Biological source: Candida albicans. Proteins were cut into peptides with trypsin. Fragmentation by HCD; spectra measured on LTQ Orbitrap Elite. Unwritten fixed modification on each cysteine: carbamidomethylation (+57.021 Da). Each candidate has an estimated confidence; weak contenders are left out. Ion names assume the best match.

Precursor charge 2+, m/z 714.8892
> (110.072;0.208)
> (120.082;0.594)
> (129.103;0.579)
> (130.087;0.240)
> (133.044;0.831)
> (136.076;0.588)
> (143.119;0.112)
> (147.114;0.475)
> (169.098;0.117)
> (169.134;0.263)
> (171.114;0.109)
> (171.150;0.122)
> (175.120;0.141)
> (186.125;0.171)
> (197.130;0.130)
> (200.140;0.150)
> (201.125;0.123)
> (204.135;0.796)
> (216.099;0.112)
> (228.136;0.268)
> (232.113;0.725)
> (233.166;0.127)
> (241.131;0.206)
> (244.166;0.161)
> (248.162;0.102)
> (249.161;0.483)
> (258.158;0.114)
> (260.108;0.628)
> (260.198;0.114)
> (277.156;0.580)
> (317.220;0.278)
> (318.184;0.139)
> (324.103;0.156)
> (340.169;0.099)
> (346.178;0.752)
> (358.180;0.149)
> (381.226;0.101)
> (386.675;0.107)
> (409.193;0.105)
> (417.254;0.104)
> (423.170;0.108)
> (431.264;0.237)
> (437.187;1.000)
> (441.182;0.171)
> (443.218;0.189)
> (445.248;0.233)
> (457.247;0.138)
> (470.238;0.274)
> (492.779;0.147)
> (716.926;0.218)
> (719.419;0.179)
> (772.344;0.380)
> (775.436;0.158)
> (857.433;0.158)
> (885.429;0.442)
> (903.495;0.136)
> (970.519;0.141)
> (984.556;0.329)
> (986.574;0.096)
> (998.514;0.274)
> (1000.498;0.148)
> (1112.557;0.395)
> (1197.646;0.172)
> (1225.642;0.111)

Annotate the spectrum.
129.10 = y1-H2O; 130.09 = y1-NH3; 147.11 = y1; 186.13 = y2-H2O; 204.14 = y2; 241.13 = b2-NH3; 258.16 = b2; 317.22 = y3; 386.68 = b7++; 431.26 = y4; 443.22 = b8++; 470.24 = b4; 772.34 = b7; 857.43 = a8; 885.43 = b8; 970.52 = a9; 998.51 = b9; 1112.56 = b10; 1197.65 = a11; 1225.64 = b11

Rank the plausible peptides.
TRPDGMNIINIGK
Match probability: 0.99

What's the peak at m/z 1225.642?
m/z 1225.642 is assigned as b11, that is, the first 11 residues (TRPDGMNIINI), charge 1+.

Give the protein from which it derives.
Small ribosomal subunit protein uS2 (RPS0, O42817), residues 40 to 52.

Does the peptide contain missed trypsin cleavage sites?
No missed sites.

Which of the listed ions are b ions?
b2, b4, b7, b8, b9, b10 and b11.